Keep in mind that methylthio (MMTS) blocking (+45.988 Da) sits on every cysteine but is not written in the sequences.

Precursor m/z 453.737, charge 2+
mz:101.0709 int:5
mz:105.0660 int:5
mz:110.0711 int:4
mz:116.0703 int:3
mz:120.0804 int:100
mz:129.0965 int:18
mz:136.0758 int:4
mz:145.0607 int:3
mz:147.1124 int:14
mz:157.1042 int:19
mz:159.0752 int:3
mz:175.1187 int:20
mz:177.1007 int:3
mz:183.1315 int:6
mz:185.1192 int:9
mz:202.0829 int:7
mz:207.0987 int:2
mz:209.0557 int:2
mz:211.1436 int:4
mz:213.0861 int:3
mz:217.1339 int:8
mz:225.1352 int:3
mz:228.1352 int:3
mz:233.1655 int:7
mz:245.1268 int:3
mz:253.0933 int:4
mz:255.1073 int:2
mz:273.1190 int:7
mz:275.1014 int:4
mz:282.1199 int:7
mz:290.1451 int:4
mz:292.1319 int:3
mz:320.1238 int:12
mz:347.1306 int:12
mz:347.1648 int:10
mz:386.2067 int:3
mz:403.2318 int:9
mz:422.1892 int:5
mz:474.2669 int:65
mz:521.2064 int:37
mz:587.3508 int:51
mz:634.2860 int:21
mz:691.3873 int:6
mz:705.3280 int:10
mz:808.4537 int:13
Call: DGFIALDR (prob. 99%)
Mods: none
Theoretical neutral mass: 905.4607 Da
Cleavages seen: 5 of 7
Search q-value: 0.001
Ion assignments: 120.0804 [immonium F], 474.2669 [y4], 587.3508 [y5], 175.1187 [y1], 320.1238 [b3], 403.2318 [y3], 273.1190 [y2-NH3], 290.1451 [y2], 386.2067 [y3-NH3], 292.1319 [a3], 145.0607 [a2]

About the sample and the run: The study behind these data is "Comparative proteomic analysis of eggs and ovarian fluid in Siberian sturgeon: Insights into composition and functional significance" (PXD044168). The sample was prepared from Acipenser baerii. Proteolysis: trypsin. Mass spectrometer used: Orbitrap Exploris 480.